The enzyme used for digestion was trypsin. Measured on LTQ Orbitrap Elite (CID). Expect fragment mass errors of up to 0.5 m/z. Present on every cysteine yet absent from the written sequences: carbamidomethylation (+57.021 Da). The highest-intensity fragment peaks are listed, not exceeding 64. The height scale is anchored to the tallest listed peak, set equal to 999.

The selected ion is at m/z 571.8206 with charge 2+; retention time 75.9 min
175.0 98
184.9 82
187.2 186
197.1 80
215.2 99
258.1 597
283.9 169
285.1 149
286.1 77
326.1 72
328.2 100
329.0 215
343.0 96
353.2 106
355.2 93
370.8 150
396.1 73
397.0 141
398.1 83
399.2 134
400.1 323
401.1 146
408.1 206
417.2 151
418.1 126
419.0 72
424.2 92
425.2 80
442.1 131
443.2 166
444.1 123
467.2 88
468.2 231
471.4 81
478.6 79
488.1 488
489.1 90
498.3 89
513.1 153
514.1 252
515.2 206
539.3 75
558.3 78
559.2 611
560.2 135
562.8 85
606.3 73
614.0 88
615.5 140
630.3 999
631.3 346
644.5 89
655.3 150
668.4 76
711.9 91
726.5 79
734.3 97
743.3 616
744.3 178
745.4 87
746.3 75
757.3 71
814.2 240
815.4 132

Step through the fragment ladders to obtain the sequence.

A precursor at m/z 571.8206 with charge 2+ means a neutral mass of 1141.627 Da.

y series (read from the C-terminus; start 19.018, water plus a proton):
y1 175.0: +156.0 = R
y3 417.2: +242.2 = a gap (could be E + L/I, or K/Q + N, in either order)
y4 488.1: +70.9 = A
y5 559.2: +71.1 = A
y6 630.3: +71.1 = A
y7 743.3: +113.0 = L/I
Subtract the last y ion from the whole peptide (MH+): 399.3 = a gap that this step does not resolve

b ladder from the N-terminus, baseline proton = 1.007:
b(n) 187.2: +186.2 = a gap (could be W, or A + D, or E + G, or S + V, in either order)
b(n) 258.1: +70.9 = A
b(n) 329.0: +70.9 = A
b(n) 400.1: +71.1 = A
b(n) 513.1: +113.0 = L/I
b(n) 655.3: +142.2 = possibly A + A

Partial sequence: <186.2>AAALAAA<242.2>R. Mass does not tell L from I, so L stands for either.

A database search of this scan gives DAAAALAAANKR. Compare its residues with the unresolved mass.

Gap 186.2 -> DA (186.064)
Gap 242.2 -> NK (242.138)
Whole peptide: calculated 1141.620 Da, measured 1141.627.

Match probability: 0.99
Annotation: y1 175.0, b2 187.2, b3 258.1, b4 329.0, y3-H2O 399.2, b5 400.1, y3 417.2, y9^2 443.2, y10^2 478.6, y4 488.1, y4 13C 489.1, b6 513.1, y5 559.2, y5 13C 560.2, precursor-H2O^2 562.8, y6 630.3, y6 13C 631.3, b8 655.3, y7 743.3, y7 13C 744.3